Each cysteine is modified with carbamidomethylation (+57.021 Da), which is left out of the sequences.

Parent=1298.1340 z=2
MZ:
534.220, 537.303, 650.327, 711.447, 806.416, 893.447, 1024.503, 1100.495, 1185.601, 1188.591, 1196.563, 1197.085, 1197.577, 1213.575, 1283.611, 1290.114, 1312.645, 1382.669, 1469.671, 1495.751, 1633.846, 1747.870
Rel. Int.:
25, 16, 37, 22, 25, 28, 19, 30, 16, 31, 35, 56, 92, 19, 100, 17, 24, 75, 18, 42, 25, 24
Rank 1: TTPTYGDLNHLVSATMSGVTTCLR - 90%
Modifications: only the fixed ones; Monoisotopic mass: 2594.2469 Da; Share of listed intensity explained: 76%; Specificity: one end was not made by the enzyme; Residues the ladder does not order: P3-H10, A14-M16, G18-V19, T20-R24
Annotated peaks:
- 1283.611: y12
- 1197.577: y22(2+) M+1
- 1382.669: y13
- 1197.085: y22(2+)
- 1495.751: y14
- 650.327: y5
- 1196.563: y11
- 1100.495: b10
- 893.447: y8
- 806.416: y7
- 534.220: int(PTYGD)
- 1312.645: b12
- 1213.575: b11

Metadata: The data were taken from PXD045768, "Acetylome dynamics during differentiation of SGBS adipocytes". Taxonomy: Homo sapiens. Urea lysis, reduction/alkylation, tryptic digestion, acetyl-lysine peptide immunoaffinity enrichment (PTMScan); label-free nanoLC C18 170 min gradient, Q Exactive HF positive-mode DDA top 10. Sample details: strain: SGBS; material: differentiating adipocytes (cells); treatment: adipogenic differentiation; extract: acetyl-lysine immunoaffinity enriched peptides. Enzyme: trypsin. Data acquired on Q Exactive HF.